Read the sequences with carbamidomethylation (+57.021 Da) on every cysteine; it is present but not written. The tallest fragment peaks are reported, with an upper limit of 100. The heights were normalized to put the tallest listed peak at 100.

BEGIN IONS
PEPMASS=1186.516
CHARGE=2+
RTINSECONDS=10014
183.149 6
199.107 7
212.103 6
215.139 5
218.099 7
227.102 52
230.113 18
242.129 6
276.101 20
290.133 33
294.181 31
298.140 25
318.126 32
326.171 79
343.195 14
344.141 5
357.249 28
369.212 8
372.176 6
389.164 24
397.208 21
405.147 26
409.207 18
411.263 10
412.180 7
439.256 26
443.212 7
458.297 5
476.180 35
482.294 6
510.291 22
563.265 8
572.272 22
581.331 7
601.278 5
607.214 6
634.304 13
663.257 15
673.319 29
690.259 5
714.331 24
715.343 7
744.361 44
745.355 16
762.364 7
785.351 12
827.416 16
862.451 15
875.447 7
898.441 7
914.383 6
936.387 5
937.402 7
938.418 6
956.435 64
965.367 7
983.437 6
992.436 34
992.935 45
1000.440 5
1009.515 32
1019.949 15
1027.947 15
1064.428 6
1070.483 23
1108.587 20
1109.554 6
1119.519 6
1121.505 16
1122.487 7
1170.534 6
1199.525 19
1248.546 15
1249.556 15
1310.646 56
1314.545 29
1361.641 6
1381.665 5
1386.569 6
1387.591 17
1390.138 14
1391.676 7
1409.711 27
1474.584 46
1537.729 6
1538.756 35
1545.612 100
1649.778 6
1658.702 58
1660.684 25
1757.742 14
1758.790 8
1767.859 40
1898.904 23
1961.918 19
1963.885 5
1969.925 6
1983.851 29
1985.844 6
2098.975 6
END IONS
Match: WMAPEVIACDENPDATYDFK, 99%
Mods: only the fixed ones | Elemental formula: C105H150N24O35S2 | Calculated monoisotopic mass: 2371.0137 Da | Matched intensity: 52% | Bond coverage: 15 of 19 | Organism: Homo sapiens | Measured neutral mass: 2371.017 Da | Residues whose order the peaks leave open: W1-M2, P4-E5, P13-D14, F19-K20
Fragment matches:
ion	m/z
y2	294.181
y3	409.207
y4	572.272
y5	673.319
y6	744.361
y8	956.435
y9	1070.483
y10	1199.525
y11	1314.545
y12	1474.584
y13	1545.612
y14	1658.702
y15	1757.742
y17	1983.851
y17 2+	992.436
y18 2+	1027.947
b2	318.126
b3	389.164
b6	714.331
b7	827.416
b8	898.441
y8-H2O	938.418
y17-H2O 2+	983.437
a2	290.133
internal APE	298.140
internal PEV	326.171
internal APEV	397.208
internal PEVI	439.256
internal PEVIA	510.291
internal PDATYD	663.257
y17 2+ isotope	992.935

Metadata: The material is from Homo sapiens. Experimental condition: material: peripheral blood mononuclear cell nuclear extract; treatment: none (nuclear proteome); extract: nuclear extract, FASP digest; method: label-free, SAX fractionation; fraction: SAX pH 3. Fragmentation by HCD.